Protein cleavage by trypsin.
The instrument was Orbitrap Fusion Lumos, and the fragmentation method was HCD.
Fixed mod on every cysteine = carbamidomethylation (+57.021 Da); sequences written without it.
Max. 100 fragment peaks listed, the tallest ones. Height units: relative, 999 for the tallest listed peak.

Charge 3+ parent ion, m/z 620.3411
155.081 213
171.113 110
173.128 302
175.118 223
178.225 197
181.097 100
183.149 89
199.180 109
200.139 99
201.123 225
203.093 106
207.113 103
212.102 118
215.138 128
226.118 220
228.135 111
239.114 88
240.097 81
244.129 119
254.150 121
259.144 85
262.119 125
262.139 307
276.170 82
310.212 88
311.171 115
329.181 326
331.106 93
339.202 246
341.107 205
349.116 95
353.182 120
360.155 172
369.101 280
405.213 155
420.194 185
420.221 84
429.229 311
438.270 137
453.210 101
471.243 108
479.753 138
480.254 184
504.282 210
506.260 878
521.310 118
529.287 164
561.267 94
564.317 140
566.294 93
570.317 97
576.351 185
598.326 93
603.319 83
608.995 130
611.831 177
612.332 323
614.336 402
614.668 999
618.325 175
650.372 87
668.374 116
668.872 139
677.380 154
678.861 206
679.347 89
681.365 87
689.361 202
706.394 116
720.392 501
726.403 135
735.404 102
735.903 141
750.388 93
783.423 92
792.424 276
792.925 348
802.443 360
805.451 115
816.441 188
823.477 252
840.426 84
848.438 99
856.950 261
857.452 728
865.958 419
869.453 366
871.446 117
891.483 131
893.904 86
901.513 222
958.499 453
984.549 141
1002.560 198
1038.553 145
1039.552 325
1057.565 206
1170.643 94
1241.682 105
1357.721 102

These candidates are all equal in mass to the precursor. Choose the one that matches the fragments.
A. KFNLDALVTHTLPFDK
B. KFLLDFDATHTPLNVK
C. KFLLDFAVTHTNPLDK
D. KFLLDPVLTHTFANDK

Choice A (KFNLDALVTHTLPFDK).

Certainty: 0.99
Ion assignments: 173.13 [VT-CO internal], 200.14 [NL-CO internal], 201.12 [VT internal], 215.14 [TL internal], 228.14 [NL internal], 239.11 [TH internal], 244.13 [y2-H2O], 259.14 [b2-NH3], 262.12 [FN internal], 262.14 [y2], 276.17 [b2], 360.16 [PFD internal], 420.22 [y7-H2O^2], 429.23 [y7^2], 471.24 [y8-NH3^2], 479.75 [y8^2], 506.26 [y4], 529.29 [y9^2], 570.32 [b10^2], 611.83 [b11-H2O^2], 614.34 [prec-H2O^3], 614.67 [prec-NH3^3], 618.33 [b5], 668.37 [b12-H2O^2], 668.87 [b12-NH3^2], 677.38 [b12^2], 678.86 [y12^2], 689.36 [b6], 720.39 [y6], 726.40 [y13-H2O^2], 735.40 [y13^2], 735.90 [y13^2 13C], 783.42 [y14-H2O^2], 792.42 [y14^2], 792.93 [y14^2 13C], 802.44 [b7], 840.43 [y7-NH3], 848.44 [b15-NH3^2], 856.95 [b15^2], 857.45 [y7], 865.96 [y15^2], 901.51 [b8], 958.50 [y8], 984.55 [b9-H2O], 1002.56 [b9], 1039.55 [y9-H2O], 1057.57 [y9], 1170.64 [y10], 1241.68 [y11]